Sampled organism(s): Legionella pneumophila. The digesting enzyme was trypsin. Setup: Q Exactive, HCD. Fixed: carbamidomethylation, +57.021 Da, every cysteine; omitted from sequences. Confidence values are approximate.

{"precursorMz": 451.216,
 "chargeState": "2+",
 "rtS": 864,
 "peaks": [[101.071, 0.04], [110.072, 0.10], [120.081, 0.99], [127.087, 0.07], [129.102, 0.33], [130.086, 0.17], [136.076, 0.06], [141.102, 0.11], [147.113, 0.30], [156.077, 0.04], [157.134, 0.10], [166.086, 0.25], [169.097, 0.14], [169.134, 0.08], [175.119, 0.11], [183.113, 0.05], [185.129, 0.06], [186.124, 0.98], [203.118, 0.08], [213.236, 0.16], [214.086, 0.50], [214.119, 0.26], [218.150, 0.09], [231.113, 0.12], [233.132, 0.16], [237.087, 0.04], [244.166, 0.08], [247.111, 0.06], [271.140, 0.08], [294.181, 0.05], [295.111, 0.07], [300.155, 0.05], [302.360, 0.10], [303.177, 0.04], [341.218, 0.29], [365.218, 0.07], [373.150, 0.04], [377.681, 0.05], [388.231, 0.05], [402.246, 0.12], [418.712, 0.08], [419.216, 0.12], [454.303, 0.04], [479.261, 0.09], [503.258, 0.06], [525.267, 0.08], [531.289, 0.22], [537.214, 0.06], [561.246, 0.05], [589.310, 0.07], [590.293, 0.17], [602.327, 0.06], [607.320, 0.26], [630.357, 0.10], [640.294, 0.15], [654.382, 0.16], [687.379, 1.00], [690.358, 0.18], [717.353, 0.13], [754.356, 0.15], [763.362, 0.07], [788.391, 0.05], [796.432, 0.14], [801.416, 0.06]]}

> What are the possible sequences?
FM(ox)QNFAK (firm)

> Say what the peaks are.
101.071: imm(Q) | 120.081: imm(F) | 129.102: y(1)-H2O | 130.086: y(1)-NH3 | 147.113: y(1) | 218.150: y(2) | 231.113: b(2)-CH4SO | 295.111: b(2) | 365.218: y(3) | 377.681: y(6)^2 | 419.216: p-CH4SO^2 | 479.261: y(4) | 537.214: b(4) | 590.293: y(5)-NH3 | 607.320: y(5) | 690.358: y(6)-CH4SO | 754.356: y(6)

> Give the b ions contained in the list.
b2 and b4.

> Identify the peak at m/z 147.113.
It is y(1) at m/z 147.113: the last residue (K), charge 1+.

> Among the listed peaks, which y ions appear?
y1, y2, y3, y4, y5 and y6.

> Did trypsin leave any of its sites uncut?
Zero missed sites.